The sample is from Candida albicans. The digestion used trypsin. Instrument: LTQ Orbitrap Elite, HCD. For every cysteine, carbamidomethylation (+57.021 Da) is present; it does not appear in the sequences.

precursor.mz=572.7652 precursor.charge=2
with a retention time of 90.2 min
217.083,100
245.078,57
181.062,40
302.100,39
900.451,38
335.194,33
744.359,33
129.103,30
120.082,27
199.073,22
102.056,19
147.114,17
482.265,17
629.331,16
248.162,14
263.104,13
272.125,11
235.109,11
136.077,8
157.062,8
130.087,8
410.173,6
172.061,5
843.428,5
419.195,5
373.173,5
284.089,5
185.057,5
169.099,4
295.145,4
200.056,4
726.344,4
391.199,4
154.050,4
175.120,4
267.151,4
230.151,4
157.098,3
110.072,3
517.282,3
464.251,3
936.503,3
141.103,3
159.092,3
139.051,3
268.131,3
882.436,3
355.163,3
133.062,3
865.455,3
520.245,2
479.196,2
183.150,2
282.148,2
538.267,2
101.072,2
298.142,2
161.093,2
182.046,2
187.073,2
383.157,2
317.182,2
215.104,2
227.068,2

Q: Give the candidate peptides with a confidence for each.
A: DEGVDFFSTK - 0.99

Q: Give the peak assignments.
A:
147.11: y1
248.16: y2
335.19: y3
482.27: y4
629.33: y5
744.36: y6
843.43: y7
900.45: y8
245.08: b2
302.10: b3
129.10: y1-H2O
130.09: y1-NH3
230.15: y2-H2O
317.18: y3-H2O
464.25: y4-H2O
726.34: y6-H2O
882.44: y8-H2O
227.07: b2-H2O
284.09: b3-H2O
383.16: b4-H2O
217.08: a2
157.10: int(GV)
187.07: int(EG)
215.10: int(VD)
235.11: int(FS)
263.10: int(DF)
267.15: int(FF-CO)
272.13: int(GVD)
295.15: int(FF)
410.17: int(DFF)
419.20: int(GVDF)
102.06: immonium E
120.08: immonium F

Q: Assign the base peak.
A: The signal at m/z 217.083 is annotated a2: the first 2 residues (DE), charge 1+, minus CO.